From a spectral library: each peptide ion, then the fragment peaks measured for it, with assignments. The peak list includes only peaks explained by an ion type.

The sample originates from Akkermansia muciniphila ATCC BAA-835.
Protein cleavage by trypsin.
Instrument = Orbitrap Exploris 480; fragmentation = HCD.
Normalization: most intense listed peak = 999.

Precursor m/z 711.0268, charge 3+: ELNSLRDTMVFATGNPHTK
-----
104.053: 282 Imm-M
110.071: 151 Imm-H
120.081: 999 Imm-F
129.102: 376 y1-H2O
147.113: 127 y1
215.139: 329 a2
235.120: 113 internal PH
377.696: 112 y7++
385.223: 107 y3
456.236: 146 b8-H2O++
464.263: 104 y4-H2O
465.237: 120 b8++
477.744: 129 y9-H2O++
482.273: 441 y4
530.756: 116 b9++
580.292: 110 b10++
653.336: 532 y6
736.375: 109 y7-H2O
754.384: 937 y7
807.408: 185 y8-H2O
825.422: 901 y8
911.456: 221 b8-H2O
929.469: 315 b8
936.466: 103 y17-NH3++
944.972: 319 y17++
954.480: 199 y9-H2O
972.491: 807 y9
1032.521: 122 a9
1042.499: 256 b9-H2O
1060.510: 942 b9
1071.552: 145 y10
1131.582: 240 a10
1141.572: 181 b10-H2O
1159.578: 863 b10
1306.653: 130 b11
-----
Estimated probability: 99%